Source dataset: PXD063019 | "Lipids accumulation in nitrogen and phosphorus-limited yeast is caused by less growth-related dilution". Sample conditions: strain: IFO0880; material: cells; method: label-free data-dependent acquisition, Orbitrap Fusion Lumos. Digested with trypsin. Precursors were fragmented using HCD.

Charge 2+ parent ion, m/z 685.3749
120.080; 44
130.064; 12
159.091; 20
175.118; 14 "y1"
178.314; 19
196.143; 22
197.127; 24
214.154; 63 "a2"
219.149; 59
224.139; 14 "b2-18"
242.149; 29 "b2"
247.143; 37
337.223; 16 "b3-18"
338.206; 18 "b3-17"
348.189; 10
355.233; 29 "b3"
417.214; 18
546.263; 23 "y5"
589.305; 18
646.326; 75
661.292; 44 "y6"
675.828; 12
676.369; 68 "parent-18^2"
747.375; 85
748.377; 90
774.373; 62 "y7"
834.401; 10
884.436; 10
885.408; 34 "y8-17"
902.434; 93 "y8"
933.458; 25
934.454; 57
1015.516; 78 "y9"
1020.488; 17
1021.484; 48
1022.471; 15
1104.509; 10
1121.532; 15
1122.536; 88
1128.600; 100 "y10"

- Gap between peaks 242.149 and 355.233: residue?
  Observed 113.084, residue mass 113.084, matched to leucine or isoleucine (L/I).

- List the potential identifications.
  QILLQLDENAGR
Confidence in the match: very high
Probably mixed in: VFTSWTGGGAAASR [z=2] - b2 247.143, b3 348.189, y7 589.305, y8 646.326, y9 747.375, y10 933.458, y11 1020.488, y12 1121.532